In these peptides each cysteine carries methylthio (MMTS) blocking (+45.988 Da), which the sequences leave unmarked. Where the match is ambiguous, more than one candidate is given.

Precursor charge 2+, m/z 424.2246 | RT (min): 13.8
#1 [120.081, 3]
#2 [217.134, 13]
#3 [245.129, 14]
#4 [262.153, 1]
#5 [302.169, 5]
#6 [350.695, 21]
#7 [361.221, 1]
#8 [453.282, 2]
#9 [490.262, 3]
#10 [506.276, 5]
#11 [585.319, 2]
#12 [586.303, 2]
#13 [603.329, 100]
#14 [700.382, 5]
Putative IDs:
1. FPPSMLR | 90%
Chemical formula: C39H62N10O9S | Cleavages seen: 3 of 6 | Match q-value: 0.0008 | Protein match: GMP phosphodiesterase delta subunit domain-containing protein (30M24.290, Q586Q9) | Precursor neutral mass: 846.435 Da
Explained peaks:
- Imm-F, 120.081
- a2, 217.134
- b2, 245.129
- y5(2+), 302.169
- y6(2+), 350.695
- y4, 506.276
- y5-H2O, 585.319
- y5-NH3, 586.303
- y5, 603.329
- y6, 700.382

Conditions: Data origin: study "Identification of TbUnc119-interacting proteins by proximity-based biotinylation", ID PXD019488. organism=Trypanosoma brucei. The study seeks binding partners of the cargo carrier protein Unc119 in Trypanosoma brucei, to test for a lipidated intraflagellar transport pathway. BioID2 biotin ligase was fused to the N- or C-terminus of TbUnc119 and expressed from a cumate-inducible system in procyclic cells. Biotinylated proteins were affinity-purified and identified by LC-MS/MS with emPAI scoring. Conditions of this sample: strain: procyclic form; material: cells; genotype: N-terminal BioID2 fusion of TbUnc119 (3HA-BioID2-TbUnc119), cumate-inducible; treatment: proximity biotinylation bait: TbUnc119; extract: streptavidin affinity-purified biotinylated proteins, on-bead trypsin digest. The digest was prepared with trypsin. Analysis was carried out on TripleTOF 5600.